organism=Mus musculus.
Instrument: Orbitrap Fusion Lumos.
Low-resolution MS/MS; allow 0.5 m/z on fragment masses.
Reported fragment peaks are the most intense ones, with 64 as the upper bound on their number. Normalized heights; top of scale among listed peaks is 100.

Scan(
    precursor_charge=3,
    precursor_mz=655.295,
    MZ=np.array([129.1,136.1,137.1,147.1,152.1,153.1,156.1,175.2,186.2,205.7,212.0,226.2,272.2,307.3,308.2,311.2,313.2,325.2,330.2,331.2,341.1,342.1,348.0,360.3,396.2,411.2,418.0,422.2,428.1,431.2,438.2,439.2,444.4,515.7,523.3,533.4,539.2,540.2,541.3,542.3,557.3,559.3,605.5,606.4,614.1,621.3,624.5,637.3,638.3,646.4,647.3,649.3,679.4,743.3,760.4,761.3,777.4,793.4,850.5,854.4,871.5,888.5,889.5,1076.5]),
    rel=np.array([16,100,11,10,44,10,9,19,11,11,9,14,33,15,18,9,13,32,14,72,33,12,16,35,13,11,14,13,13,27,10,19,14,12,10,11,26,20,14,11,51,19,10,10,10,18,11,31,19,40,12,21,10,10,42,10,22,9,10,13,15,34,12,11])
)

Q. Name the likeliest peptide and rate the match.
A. {"RDS[+79.9663]PLQGGGQQNSQAGQR": "99%"}

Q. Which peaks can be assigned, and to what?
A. 152.1 (y(2)++), 760.4 (y(7)), 646.4 (y(6)), 360.3 (y(3)), 888.5 (y(8)), 272.2 (b(2)), 341.1 (b(3)-H3PO4), 325.2 (b(5)++), 431.2 (y(4)), 777.4 (b(6)), 649.3 (b(5)), 439.2 (b(3)), 559.3 (y(5)), 175.2 (y(1)), 621.3 (a(5)), 129.1 (a(1)), 871.5 (y(8)-NH3), 418.0 (b(7)++), 422.2 (b(3)-NH3), 889.5 (y(8) iso1), 647.3 (y(6) iso1), 411.2 (a(3)), 1076.5 (b(10)), 438.2 (b(4)-H3PO4), 761.3 (y(7) iso1), 679.4 (b(6)-H3PO4), 850.5 (b(9)-H3PO4), 793.4 (b(8)-H3PO4)

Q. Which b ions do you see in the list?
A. b2, b3, b5, b6, b7 and b10.

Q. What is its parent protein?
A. Mitogen-activated protein kinase kinase kinase kinase 4 (Map4k4, P97820), residues 627 to 644.

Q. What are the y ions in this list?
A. y1, y2, y3, y4, y5, y6, y7 and y8.

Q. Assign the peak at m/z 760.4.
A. At m/z 760.4: y(7), corresponding to the last 7 residues (NSQAGQR), charge 1+.